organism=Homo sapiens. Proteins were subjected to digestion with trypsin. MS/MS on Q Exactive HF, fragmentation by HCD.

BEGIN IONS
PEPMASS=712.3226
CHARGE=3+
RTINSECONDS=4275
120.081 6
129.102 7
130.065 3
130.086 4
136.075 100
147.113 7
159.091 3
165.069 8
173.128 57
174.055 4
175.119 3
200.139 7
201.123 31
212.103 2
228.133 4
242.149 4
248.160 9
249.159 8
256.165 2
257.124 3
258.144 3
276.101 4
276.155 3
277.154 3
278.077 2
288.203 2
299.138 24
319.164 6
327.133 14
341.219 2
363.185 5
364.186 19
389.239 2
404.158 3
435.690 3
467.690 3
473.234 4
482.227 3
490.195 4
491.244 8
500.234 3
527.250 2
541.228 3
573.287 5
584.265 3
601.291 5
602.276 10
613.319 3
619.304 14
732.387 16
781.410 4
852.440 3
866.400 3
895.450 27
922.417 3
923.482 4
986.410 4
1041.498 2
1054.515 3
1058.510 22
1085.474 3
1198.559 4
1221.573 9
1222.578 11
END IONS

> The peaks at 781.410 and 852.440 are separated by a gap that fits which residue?
The difference is 71.030, which corresponds to alanine (A), residue mass 71.037.

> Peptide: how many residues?
Residue count: 18.

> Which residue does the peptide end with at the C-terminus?
Lysine, written K.

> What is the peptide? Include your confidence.
M(ox)QQYTEHFMAAGYTAIEK [0.99]

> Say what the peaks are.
[(120.081, "imm F"), (129.102, "y1-18"), (130.086, "y1-17"), (136.075, "imm Y"), (147.113, "y1"), (212.103, "b2-64"), (258.144, "y2-18"), (276.101, "b2"), (276.155, "y2"), (389.239, "y3"), (404.158, "b3"), (467.690, "b7^2+"), (541.228, "b8^2+"), (601.291, "y11^2+"), (781.410, "y7"), (852.440, "y8"), (866.400, "y15^2+"), (923.482, "y9"), (986.410, "b17-17^2+"), (1054.515, "y10")]